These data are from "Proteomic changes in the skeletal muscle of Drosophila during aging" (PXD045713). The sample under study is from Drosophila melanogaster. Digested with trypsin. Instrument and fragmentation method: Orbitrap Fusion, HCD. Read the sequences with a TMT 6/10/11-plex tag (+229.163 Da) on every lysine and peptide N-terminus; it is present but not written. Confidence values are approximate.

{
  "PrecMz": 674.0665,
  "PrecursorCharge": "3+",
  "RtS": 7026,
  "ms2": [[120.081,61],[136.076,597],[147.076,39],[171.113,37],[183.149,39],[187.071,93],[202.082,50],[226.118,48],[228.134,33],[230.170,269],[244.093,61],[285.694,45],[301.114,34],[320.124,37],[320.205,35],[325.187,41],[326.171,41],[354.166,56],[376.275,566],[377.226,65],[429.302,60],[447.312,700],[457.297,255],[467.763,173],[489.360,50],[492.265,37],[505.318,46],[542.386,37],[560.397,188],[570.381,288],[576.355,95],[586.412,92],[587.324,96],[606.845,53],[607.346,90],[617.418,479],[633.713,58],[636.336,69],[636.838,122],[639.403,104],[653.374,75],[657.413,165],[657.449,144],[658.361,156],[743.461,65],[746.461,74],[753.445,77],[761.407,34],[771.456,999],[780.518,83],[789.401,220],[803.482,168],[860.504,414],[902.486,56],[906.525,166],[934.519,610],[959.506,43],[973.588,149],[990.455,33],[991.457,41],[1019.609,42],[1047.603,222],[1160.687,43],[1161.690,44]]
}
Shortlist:
* GGLLSNYLLGGEGLAK 0.99
PTMs: only the fixed ones
Calculated monoisotopic mass: 2019.1770 Da
Precursor error: +0.3 ppm
Explained intensity: 75%
Cleavages seen: 13 of 15
Protein: GTPase-GDP dissociation stimulator vimar (vimar, A1Z6S7)
Position in protein: 159-174
Organism: Drosophila melanogaster
Precursor neutral mass: 2019.178 Da
Order taken from the database: G1-L3
Peak identities: 136.076 -> Y immonium, 171.113 -> int. GL, 187.071 -> int. GE, 202.082 -> int. SN, 228.134 -> int. LGG, 230.170 -> tag ion, 244.093 -> int. GGE, 301.114 -> int. GGEG, 376.275 -> y1, 429.302 -> a3, 447.312 -> y2, 457.297 -> b3, 542.386 -> y3-18, 560.397 -> y3, 570.381 -> b4, 617.418 -> y4, 639.403 -> b5-18, 657.413 -> b5, 743.461 -> a6, 746.461 -> y5, 753.445 -> b6-18, 771.456 -> b6, 803.482 -> y6, 860.504 -> y7, 906.525 -> a7, 934.519 -> b7, 973.588 -> y8, 1019.609 -> a8, 1047.603 -> b8, 1160.687 -> b9, 1161.690 -> b9 isotope